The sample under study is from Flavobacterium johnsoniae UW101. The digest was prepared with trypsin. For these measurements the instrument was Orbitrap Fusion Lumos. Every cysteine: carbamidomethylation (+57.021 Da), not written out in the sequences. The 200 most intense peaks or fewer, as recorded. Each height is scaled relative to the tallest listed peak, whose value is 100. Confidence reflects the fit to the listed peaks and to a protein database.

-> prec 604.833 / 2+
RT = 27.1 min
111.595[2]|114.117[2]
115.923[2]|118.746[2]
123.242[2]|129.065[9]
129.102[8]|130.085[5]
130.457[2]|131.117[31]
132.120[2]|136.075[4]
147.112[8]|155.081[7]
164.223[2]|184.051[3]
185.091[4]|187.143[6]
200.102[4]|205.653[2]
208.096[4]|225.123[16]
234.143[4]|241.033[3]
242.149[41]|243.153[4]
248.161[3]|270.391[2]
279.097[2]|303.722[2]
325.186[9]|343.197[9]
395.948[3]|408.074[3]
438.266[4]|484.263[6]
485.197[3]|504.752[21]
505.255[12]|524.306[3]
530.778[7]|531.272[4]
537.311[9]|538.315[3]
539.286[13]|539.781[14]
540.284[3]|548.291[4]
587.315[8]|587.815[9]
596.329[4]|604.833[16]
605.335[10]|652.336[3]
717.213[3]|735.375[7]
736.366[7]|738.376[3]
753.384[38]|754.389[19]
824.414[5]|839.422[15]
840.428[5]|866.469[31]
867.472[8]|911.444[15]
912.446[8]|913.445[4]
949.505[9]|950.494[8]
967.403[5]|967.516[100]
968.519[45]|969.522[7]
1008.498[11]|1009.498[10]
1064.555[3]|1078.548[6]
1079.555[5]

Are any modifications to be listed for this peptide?
No, none to report.

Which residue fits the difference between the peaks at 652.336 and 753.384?
gap=101.048; residue=threonine (T); residue mass=101.048

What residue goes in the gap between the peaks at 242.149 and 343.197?
Gap 101.048: threonine (T), residue mass 101.048.

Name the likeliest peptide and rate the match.
LQTITDRFSK
Confidence in the match: 99%
Other contenders: none close

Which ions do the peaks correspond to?
y1-H2O (129.102) | y1-NH3 (130.085) | y1 (147.112) | b2-NH3 (225.123) | y2 (234.143) | b2 (242.149) | b2 isotope (243.153) | b3-H2O (325.186) | b3 (343.197) | b4-H2O (438.266) | y8^2 (484.263) | y4 (537.311) | y4 isotope (538.315) | y9-H2O^2 (539.286) | y9-NH3^2 (539.781) | y9-NH3^2 isotope (540.284) | y9^2 (548.291) | parent^2 (604.833) | parent^2 isotope (605.335) | y5 (652.336) | y6-H2O (735.375) | y6-NH3 (736.366) | y6 (753.384) | y6 isotope (754.389) | y7 (866.469) | y7 isotope (867.472) | y8-H2O (949.505) | y8-NH3 (950.494) | y8 (967.516) | y8 isotope (968.519) | y8 2nd isotope (969.522) | y9-NH3 (1078.548) | y9-NH3 isotope (1079.555)

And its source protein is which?
histidine kinase (Fjoh_1592, A5FJK0), residues 219 to 228.

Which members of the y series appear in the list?
y1, y2, y4, y5, y6, y7, y8 and y9.

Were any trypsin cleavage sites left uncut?
missed=1; after R7.

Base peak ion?
m/z 967.516 is identified as y8, representing the last 8 residues (TITDRFSK), charge 1+.